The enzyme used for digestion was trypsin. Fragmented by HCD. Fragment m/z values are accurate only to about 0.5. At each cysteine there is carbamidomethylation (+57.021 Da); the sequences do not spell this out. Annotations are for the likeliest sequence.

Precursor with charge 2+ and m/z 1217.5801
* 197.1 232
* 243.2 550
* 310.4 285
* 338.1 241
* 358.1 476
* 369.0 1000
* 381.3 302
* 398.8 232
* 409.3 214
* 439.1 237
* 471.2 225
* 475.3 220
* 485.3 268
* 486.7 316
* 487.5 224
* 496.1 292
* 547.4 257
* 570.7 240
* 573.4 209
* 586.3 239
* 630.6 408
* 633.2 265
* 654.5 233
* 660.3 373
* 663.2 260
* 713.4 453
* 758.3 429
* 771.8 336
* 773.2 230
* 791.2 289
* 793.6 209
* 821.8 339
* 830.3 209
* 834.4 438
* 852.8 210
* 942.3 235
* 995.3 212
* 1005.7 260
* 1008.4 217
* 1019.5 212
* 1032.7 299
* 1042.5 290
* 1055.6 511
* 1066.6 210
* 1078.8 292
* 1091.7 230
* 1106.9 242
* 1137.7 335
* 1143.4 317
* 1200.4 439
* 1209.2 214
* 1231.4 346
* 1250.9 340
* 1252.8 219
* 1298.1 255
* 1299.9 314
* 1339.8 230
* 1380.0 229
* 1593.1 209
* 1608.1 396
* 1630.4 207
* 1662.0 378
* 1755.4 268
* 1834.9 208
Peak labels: b2 = 243.2; b4 = 471.2; b6 = 713.4; y8 = 1008.4; b9 = 1055.6; y9 = 1137.7; y10 = 1250.9; y13 = 1608.1; y15 = 1834.9
Best match: ELLDELNLDELETELNEQM[Oxidation]K (very likely)
Precursor mass error: -0.5 ppm; Matched intensity: 17%; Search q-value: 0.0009; Protein's organism: Deinococcus radiodurans; Precursor neutral mass: 2433.146 Da; Stretches of unproven order: E1-L2, L3-D4, L8-D9, T13-K20